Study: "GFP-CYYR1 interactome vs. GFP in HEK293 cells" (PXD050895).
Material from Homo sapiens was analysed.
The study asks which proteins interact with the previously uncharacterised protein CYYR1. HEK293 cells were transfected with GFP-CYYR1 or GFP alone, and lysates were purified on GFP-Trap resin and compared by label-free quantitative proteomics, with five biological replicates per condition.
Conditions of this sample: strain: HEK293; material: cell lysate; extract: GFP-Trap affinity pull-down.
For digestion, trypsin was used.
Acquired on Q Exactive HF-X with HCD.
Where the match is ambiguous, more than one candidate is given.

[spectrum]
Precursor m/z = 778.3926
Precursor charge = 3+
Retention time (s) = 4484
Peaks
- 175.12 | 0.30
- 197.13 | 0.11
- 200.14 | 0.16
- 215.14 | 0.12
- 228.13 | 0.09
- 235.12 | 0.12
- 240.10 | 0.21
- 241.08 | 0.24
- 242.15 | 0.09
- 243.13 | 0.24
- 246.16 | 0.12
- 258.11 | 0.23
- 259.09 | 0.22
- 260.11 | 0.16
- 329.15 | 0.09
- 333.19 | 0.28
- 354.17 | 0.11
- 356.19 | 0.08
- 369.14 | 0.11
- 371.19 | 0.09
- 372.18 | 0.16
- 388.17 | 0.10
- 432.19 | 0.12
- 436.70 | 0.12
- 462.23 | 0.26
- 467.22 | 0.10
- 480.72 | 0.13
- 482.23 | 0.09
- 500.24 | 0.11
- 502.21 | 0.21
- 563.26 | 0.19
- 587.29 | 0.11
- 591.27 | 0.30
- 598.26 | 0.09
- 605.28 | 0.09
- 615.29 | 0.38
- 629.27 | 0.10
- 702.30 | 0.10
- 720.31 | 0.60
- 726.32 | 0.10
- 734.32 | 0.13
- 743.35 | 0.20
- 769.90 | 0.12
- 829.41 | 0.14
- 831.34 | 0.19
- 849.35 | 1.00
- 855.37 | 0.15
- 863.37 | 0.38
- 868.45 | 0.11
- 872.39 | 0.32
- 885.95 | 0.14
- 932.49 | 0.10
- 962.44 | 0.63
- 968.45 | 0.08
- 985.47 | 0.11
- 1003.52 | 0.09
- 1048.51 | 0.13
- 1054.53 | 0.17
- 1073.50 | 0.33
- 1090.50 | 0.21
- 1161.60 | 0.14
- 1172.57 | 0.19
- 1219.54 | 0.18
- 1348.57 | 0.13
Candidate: RYGPMEEPLVIEKDLPHYF
Estimated confidence: 0.99
Elemental formula: C109H161N25O30S
Precursor mass error: -0.1 ppm
Bond coverage: 10 of 18
Protein match: Phospholipid hydroperoxide glutathione peroxidase GPX4 (GPX4, P36969)
Position in protein: 179-197
What each peak is: 329.15 = y2, 563.26 = y4, 1048.51 = y8, 1161.60 = y9, 605.28 = b5, 734.32 = b6, 863.37 = b7, 432.19 = b7^2, 480.72 = b8^2, 1073.50 = b9, 1172.57 = b10, 829.41 = b14^2, 885.95 = b15^2
Probably co-isolated: MQQNIQELEEQLEEEESAR (3+, m/z 778.36): 175.12 = y1, 246.16 = y2, 260.11 = b2, 333.19 = y3, 462.23 = y4, 502.21 = b4, 591.27 = y5, 615.29 = b5, 720.31 = y6, 743.35 = b6, 849.35 = y7, 872.39 = b7, 962.44 = y8, 1090.50 = y9, 1219.54 = y10